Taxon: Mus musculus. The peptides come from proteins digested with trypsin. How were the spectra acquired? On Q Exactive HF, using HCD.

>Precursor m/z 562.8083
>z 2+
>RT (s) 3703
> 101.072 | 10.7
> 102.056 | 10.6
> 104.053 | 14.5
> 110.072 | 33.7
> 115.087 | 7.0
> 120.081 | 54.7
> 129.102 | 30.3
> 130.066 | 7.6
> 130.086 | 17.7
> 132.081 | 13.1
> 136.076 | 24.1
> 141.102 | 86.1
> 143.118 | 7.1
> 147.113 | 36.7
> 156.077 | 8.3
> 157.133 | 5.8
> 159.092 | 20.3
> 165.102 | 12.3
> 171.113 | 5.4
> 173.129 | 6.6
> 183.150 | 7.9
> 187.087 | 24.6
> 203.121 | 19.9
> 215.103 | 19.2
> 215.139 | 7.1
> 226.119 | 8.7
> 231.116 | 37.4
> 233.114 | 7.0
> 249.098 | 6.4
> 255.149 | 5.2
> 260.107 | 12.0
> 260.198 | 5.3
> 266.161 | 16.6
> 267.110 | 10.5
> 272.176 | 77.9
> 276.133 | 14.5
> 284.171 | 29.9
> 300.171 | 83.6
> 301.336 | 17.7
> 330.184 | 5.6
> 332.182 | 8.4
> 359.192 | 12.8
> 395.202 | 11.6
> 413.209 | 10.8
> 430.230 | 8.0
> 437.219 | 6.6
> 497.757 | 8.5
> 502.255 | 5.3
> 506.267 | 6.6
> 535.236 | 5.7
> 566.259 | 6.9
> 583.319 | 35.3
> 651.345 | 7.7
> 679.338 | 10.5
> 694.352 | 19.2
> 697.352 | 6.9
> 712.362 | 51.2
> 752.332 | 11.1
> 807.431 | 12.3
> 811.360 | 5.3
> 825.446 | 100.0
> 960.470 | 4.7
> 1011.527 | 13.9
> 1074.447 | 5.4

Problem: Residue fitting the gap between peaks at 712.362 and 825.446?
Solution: They sit 113.084 apart, and that matches leucine or isoleucine (L/I) (residue mass 113.084).

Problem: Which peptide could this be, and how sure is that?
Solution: LWIEGIEHK
How sure: almost certain

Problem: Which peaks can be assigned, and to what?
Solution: {"147.113": "y1", "284.171": "y2", "583.319": "y5", "712.362": "y6", "825.446": "y7", "1011.527": "y8", "506.267": "y8²⁺", "300.171": "b2", "129.102": "y1-H2O", "130.086": "y1-NH3", "266.161": "y2-H2O", "395.202": "y3-H2O", "694.352": "y6-H2O", "807.431": "y7-H2O", "497.757": "y8-NH3²⁺", "272.176": "a2", "143.118": "int. GI-CO", "171.113": "int. GI", "249.098": "int. EH-H2O", "267.110": "int. EH", "102.056": "immonium E", "110.072": "immonium H", "159.092": "immonium W"}
Further peaks fit a co-eluting peptide: FQMQVLPQCGHAVHEDAPDK (4+), giving b2 276.133, y3 359.192, y4 430.230, b4 535.236, y7 811.360